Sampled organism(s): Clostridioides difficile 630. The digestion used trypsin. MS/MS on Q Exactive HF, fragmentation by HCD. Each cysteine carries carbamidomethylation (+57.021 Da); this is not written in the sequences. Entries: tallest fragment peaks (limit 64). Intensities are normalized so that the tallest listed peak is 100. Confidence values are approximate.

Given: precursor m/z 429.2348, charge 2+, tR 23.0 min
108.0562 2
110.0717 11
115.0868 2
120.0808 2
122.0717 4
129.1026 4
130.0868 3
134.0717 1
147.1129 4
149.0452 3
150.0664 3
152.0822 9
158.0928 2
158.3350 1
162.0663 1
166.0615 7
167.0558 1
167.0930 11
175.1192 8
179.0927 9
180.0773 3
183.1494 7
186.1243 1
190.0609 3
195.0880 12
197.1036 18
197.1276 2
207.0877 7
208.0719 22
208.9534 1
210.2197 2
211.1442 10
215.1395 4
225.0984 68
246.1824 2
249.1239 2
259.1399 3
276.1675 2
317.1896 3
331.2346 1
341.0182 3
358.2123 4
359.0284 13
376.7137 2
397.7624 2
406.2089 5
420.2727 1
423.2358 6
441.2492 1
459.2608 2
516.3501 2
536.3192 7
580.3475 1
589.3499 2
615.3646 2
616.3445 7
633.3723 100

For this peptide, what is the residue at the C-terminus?
That is arginine (R).

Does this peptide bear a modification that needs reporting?
None to report.

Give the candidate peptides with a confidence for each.
SHPLFTR [near certain, 99%]

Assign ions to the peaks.
175.1192 -> y1, 276.1675 -> y2, 423.2358 -> y3, 536.3192 -> y4, 633.3723 -> y5, 317.1896 -> y5^2+, 225.0984 -> b2, 158.0928 -> y1-17, 259.1399 -> y2-17, 406.2089 -> y3-17, 615.3646 -> y5-18, 616.3445 -> y5-17, 376.7137 -> y6-18^2+, 207.0877 -> b2-18, 197.1036 -> a2, 183.1494 -> PL-28 internal, 211.1442 -> PL internal, 249.1239 -> FT internal, 358.2123 -> PLF internal, 459.2608 -> PLFT internal, 110.0717 -> imm H, 120.0808 -> imm F

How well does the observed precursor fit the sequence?
-0.6 ppm, based on a calculated m/z of 429.2350.

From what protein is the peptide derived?
Chaperone protein DnaJ (dnaJ, Q182E7), residues 266 to 272.

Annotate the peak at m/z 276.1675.
m/z 276.1675 represents y2, namely the last 2 residues (TR), charge 1+.

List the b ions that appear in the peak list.
b2.